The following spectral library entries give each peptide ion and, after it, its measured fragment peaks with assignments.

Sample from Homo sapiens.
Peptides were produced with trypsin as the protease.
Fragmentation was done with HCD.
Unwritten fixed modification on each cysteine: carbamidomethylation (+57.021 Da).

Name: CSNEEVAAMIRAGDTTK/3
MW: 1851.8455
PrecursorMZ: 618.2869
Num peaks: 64
101.071 18 internal-AG-CO
102.055 17 E immonium
110.072 18
116.017 12
116.071 27 y2-NH3(2+)
120.081 45
129.066 18 internal-AG
129.102 100 y1-H2O
130.086 51 y1-NH3
133.043 89 a1
136.076 50
147.113 76 y1
157.061 34
159.091 11
171.112 12 internal-VA
175.054 16
183.112 15
199.107 14
201.123 25
203.048 12
220.075 56 a2
230.059 12 b2-H2O
244.092 25 internal-NE
248.069 48 b2
248.160 14 y2
349.208 33 y3
362.112 13 b3
373.135 22 internal-NEE
496.763 14 y9(2+)
532.283 33 y10(2+)
558.789 11 y11-H2O(2+)
559.278 23
567.800 98 y11(2+)
568.289 34
592.286 11
606.614 16
612.283 29 precursor-H2O(3+)
616.304 18
672.846 22 y13-H2O(2+)
679.347 12
681.855 59 y13(2+)
701.329 11
737.368 28 y14-H2O(2+)
746.377 41 y14(2+)
748.399 16 y7
755.348 17
760.884 16
782.903 13
786.388 13
794.886 16 y15-NH3(2+)
796.395 28
796.896 42
803.395 61 y15(2+)
815.382 11
838.405 13 y16-NH3(2+)
846.914 36 y16(2+)
852.392 11
853.429 12
861.478 13 y8
885.448 11
992.517 23 y9
1063.553 31 y10
1134.589 49 y11
1233.664 13 y12
Estimated confidence: 0.99

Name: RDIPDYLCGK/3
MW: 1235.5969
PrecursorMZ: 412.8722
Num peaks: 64
101.071 5
102.055 10
104.107 16
110.072 14
119.049 5
120.066 25
120.081 19
129.102 39 y1-H2O
130.086 15 y1-NH3
131.082 4
133.043 7 C(cam) immonium
136.076 100 Y immonium
143.118 5
145.097 18
147.113 21 y1
169.097 4
173.092 13
179.116 8
184.073 18
186.124 4 y2-H2O
187.143 5
201.123 4
204.134 21 y2
207.113 10
213.087 20 internal-PD
215.139 9
218.059 5 internal-CG
233.150 4
239.128 4 y4(2+)
240.134 4
249.159 7
272.135 66 b2
274.122 6 internal-LC
284.123 6
289.160 5
330.144 17
334.216 11
346.151 6 y3-H2O
347.137 7 y3-NH3
357.225 22 a3
364.165 67 y3
385.219 100 b3
403.232 5
426.700 6 y7(2+)
477.248 39 y4
492.256 7
519.302 4
525.320 6
529.285 15
547.296 7
563.326 13
572.983 9
591.325 24
597.298 72 b5
640.312 24 y5
657.350 4
667.425 20
676.415 7
677.417 7
704.409 9
705.410 12
715.387 4
755.336 18 y6
760.359 13 b6
Estimated confidence: 0.99

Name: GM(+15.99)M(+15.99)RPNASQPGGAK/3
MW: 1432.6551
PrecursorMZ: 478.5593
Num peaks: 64
101.071 8 Q immonium
112.051 75
113.071 4
124.039 28
129.102 10 y1-H2O
130.086 5 y1-NH3
136.062 98
141.066 11 b2-CH4SO
147.113 8 y1
150.077 71
152.057 100
153.041 3
171.149 4
179.048 3
188.037 10
205.065 9 b2
212.103 6 internal-PGG
215.126 12 y5(2+)
216.097 4
218.150 3 y2
250.093 8
254.604 4 b4(2+)
255.146 7
275.171 6 y3
283.138 12 internal-PNA
301.150 4
306.090 7
330.060 6
332.192 6 y4
344.077 3
363.671 5
395.671 5 b7(2+)
403.089 4
407.188 3
429.245 61 y5
435.892 16
445.875 3
457.227 10 precursor-CH4SO(3+)
457.558 10 precursor-CH4SO(3+) M+1
462.705 3
463.949 4
471.214 3
480.946 3
494.024 3
495.023 3
499.262 3
508.200 3 b4
538.072 7
540.278 7 y6-NH3
541.789 5 y11(2+)
556.083 8
557.308 3 y6
583.307 18 y12-CH4SO(2+)
606.792 6 y12-NH3(2+)
615.306 27 y12(2+)
644.333 7 y7
652.103 5
670.115 11
715.370 5 y8
796.337 3
801.369 3
877.368 4 b8
942.394 3
1005.421 3 b9
Estimated confidence: 0.99